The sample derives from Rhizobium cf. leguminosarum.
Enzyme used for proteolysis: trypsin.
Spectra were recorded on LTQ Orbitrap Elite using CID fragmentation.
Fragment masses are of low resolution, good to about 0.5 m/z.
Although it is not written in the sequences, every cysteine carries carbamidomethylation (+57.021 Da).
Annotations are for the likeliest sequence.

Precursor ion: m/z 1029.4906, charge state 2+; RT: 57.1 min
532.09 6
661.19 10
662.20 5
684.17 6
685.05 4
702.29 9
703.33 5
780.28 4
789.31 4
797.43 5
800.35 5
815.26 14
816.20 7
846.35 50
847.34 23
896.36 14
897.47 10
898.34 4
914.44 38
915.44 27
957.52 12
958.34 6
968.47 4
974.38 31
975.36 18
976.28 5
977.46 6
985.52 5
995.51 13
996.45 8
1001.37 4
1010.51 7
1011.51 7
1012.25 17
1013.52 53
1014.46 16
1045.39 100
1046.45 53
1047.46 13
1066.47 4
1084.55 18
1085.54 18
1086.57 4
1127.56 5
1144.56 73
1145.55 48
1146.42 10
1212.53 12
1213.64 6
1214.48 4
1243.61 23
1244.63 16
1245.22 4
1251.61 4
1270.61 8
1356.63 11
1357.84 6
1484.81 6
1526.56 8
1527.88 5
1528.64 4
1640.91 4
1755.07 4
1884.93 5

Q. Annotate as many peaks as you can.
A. 532.09 is y4, 661.19 is y5 +E, 789.31 is y6 +Q, 846.35 is y7 +G, 974.38 is y8 +Q, 1045.39 is y9 +A, 1144.56 is y10 +V, 1243.61 is y11 +V, 1356.63 is y12 +L, 1484.81 is y13 +Q, 702.29 is b6, 815.26 is b7 +L, 914.44 is b8 +V, 1013.52 is b9 +V, 1084.55 is b10 +A, 1212.53 is b11 +Q, 1640.91 is b15, 1127.56 is y10-17, 684.17 is b6-18, 797.43 is b7-18, 896.36 is b8-18, 995.51 is b9-18, 1066.47 is b10-18, 1251.61 is b12-18, 985.52 is a9, 662.20 is y5 13C, 685.05 is b6-18 13C, 703.33 is b6 13C, 816.20 is b7 13C, 847.34 is y7 13C, 975.36 is y8 13C, 1014.46 is b9 13C, 1046.45 is y9 13C, 1145.55 is y10 13C, 1213.64 is b11 13C, 1244.63 is y11 13C

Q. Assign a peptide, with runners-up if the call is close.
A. DLTDEQLVVAQGQENNER (prob. 99%)

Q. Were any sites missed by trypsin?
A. Zero missed sites.